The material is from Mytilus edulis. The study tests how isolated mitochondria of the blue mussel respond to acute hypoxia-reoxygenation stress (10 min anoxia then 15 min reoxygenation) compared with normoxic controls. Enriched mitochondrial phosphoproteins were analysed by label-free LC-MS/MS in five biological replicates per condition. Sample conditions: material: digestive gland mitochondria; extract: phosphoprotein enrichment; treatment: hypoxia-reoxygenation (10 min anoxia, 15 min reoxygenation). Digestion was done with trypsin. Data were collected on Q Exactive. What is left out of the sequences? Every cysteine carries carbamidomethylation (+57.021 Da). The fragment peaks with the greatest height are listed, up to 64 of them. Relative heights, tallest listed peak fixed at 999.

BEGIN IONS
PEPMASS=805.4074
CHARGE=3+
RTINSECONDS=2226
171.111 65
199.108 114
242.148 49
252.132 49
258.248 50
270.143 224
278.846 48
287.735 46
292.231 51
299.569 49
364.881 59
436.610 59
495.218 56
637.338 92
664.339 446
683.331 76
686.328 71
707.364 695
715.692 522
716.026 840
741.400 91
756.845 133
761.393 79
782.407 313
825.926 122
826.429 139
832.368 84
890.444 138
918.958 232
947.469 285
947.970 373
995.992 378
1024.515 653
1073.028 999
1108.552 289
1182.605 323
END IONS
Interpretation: TPAPGPGGESPQRPPAGTSTTTPPR (confidence 0.90)
PTMs: none
Formula: C102H164N32O36
Matched intensity: 74%
Cleavages seen: 10 of 24
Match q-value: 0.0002
Taxon: Mytilus edulis
Observed mass: 2413.200 Da
Stretches of unproven order: T1-P2, P11-R13, P14-R25
Fragment ions:
mz,ion
171.111,a(2)
199.108,b(2)
242.148,a(3)
252.132,b(3)-18
270.143,b(3)
495.218,internal-PGPGGE
715.692,y(22)^3
716.026,y(22)^3 isotope
782.407,y(15)^2
825.926,y(16)^2
826.429,y(16)^2 isotope
890.444,y(17)^2
918.958,y(18)^2
947.469,y(19)^2
947.970,y(19)^2 isotope
995.992,y(20)^2
1024.515,y(21)^2
1073.028,y(22)^2
1108.552,y(23)^2
1182.605,y(12)